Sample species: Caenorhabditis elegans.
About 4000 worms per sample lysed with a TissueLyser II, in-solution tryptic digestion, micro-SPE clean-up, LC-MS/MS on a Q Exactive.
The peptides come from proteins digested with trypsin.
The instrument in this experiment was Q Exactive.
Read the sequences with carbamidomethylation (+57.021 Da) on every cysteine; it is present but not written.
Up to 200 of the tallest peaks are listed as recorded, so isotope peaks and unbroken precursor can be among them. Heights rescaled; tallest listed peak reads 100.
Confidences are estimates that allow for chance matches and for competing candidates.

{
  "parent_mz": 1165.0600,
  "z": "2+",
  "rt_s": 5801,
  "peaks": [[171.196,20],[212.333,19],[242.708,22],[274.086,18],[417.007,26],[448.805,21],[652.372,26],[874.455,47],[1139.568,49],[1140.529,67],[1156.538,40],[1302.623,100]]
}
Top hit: IEEELGADAVYAGHNFRNPQV
Match confidence: 60%
Also possible: something unlisted, 40%
Peak identities: 874.455 [y7] | 1139.568 [y10] | 1302.623 [y11] | 1156.538 [p-NH3++]